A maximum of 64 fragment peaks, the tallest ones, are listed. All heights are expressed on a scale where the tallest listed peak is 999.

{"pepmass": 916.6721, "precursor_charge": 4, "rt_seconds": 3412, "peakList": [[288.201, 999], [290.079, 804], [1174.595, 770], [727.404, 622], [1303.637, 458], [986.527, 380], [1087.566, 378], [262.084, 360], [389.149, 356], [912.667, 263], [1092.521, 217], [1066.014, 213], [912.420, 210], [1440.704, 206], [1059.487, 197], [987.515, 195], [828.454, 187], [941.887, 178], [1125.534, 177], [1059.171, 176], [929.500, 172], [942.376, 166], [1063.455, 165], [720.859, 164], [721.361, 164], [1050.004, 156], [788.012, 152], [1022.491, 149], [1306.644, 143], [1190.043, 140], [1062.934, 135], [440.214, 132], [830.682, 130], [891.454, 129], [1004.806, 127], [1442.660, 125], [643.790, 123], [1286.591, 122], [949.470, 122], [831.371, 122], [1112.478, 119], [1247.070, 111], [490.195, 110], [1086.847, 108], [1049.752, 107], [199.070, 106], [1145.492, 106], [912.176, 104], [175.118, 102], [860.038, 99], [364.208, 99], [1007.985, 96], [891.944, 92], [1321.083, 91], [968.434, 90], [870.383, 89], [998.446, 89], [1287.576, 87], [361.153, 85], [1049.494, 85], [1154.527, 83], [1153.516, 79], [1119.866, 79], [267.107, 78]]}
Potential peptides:
1. C[Carbamidomethyl]EVTYKDKFDSC[Carbamidomethyl]SFDLEVHESTGTTPNIDIR [very high]
Mods: carbamidomethylation on C1 and carbamidomethylation on C12
Formula: C156H239N41O57S2
Monoisotopic mass: 3662.6505 Da
Mass error: +2.4 ppm
Matched intensity: 74%
Bonds covered: 20 of 30
Protein's organism: Mus musculus
Neutral mass: 3662.659 Da
Explained peaks:
175.12  y1
262.08  a2
267.11  internal HE
288.20  y2
290.08  b2
361.15  a3
364.21  y6^2
389.15  b3
440.21  internal PNID
490.20  b4
643.79  b10^2
720.86  y13^2
721.36  y13^2+i
727.40  y6
828.45  y7
830.68  b20^3
891.45  y16^2
912.18  precursor-H2O^4
912.42  precursor-NH3^4
912.67  precursor-NH3^4+i
929.50  y8
941.89  b15^2
986.53  y9
998.45  b16^2
1022.49  y18^2
1062.93  b17^2
1066.01  y19^2
1087.57  y10
1092.52  y28^3
1112.48  b18^2
1125.53  y29^3
1153.52  b9-H2O
1154.53  b9-NH3
1174.60  y11
1247.07  y22^2
1286.59  b10
1303.64  y12
1440.70  y13

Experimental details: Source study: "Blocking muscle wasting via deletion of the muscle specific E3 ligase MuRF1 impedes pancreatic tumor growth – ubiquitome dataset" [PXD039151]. The sample originates from Mus musculus. Tibialis anterior muscles pooled per group (3-6 mice), proteins extracted and trypsin digested, diGly (K-ε-GG) peptides enriched with the PTMScan Ubiquitin Remnant Motif kit, LC-MS/MS on Orbitrap Fusion Lumos. Sample conditions: material: tibialis anterior muscle (pooled); extract: diGly (K-ε-GG) ubiquitin remnant peptide enrichment. The protein sample was treated with trypsin for digestion. The instrument in this experiment was Orbitrap Fusion Lumos; ions were fragmented by HCD.